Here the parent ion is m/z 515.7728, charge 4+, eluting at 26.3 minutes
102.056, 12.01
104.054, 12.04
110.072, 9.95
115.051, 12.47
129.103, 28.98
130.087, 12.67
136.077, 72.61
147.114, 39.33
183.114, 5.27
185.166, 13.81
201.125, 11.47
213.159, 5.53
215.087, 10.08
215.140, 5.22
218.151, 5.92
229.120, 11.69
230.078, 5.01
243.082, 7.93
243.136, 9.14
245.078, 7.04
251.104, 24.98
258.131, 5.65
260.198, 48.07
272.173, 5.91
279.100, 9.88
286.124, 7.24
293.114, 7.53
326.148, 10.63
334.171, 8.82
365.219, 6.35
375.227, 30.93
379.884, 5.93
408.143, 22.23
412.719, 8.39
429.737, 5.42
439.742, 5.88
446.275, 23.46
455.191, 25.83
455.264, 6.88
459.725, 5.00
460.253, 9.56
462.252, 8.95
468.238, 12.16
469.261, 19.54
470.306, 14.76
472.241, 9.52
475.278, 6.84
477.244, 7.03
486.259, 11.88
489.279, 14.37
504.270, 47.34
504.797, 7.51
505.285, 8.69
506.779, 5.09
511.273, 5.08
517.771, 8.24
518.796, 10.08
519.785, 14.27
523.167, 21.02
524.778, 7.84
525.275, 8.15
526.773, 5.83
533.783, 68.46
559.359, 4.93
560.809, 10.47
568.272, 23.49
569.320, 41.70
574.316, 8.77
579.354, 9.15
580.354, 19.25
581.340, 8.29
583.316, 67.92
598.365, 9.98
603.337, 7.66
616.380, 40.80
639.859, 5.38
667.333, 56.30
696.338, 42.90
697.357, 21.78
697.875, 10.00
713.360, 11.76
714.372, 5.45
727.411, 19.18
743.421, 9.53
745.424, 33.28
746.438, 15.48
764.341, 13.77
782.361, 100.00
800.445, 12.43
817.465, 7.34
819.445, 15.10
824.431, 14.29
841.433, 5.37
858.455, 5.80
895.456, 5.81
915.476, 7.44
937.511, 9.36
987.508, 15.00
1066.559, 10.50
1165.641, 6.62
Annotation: 147.114: y1, 260.198: y2, 375.227: y3, 504.270: y4, 667.333: y5, 334.171: y5++, 782.361: y6, 326.148: b3, 455.191: b4, 568.272: b5, 696.338: b6, 824.431: b7, 412.719: b7++, 937.511: b8, 469.261: b8++, 1066.559: b9, 533.783: b9++, 583.316: b10++, 639.859: b11++, 129.103: y1-H2O, 130.087: y1-NH3, 486.259: y4-H2O, 460.253: b8-H2O++, 524.778: b9-H2O++, 525.275: b9-NH3++, 574.316: b10-H2O++, 511.273: parent-H2O++++, 185.166: internal-VI-CO, 201.125: internal-EV-CO, 213.159: internal-VI, 215.140: internal-EI-CO, 229.120: internal-EV, 243.136: internal-EI, 245.078: internal-ED, 251.104: internal-DY-CO, 279.100: internal-DY, 293.114: internal-YE, 408.143: internal-DYE, 523.167: internal-DYED, 102.056: immonium E, 110.072: immonium H, 136.077: immonium Y
Plausible peptides:
1. TSHEIQKIEVIDYEDIK (0.99)
Mods: none
Elemental formula: C91H146N22O32
Backbone bonds with an ion: 14 of 16
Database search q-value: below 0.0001
Residues the ladder does not order: T1-H3

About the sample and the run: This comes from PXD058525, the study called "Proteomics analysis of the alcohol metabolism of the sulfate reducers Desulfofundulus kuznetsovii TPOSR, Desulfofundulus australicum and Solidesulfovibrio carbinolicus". Label-free proteomics of sulfate-reducing bacteria grown on different alcohols as electron donors, with lactate as a non-alcohol control, to identify the alcohol dehydrogenases and aldehyde oxidoreductases used. Desulfofundulus kuznetsovii TPOSR was grown on methanol, ethanol, propanediols, butanol, pentanol and heptanol, with and without cobalt and vitamin B12. Desulfofundulus australicum and Solidesulfovibrio carbinolicus were grown on methanol, ethanol and lactate, in biological triplicates. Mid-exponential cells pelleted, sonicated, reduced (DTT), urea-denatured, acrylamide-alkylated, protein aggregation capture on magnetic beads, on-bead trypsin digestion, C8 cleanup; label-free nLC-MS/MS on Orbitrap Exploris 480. Sample details: material: cells; genotype: wild type; treatment: electron donor: methanol; dose: 20 mM; medium: sulfate basal medium with cobalt and vitamin B12; time: mid-exponential phase. The digest was prepared with trypsin. Instrument: Orbitrap Exploris 480 (fragmentation by HCD).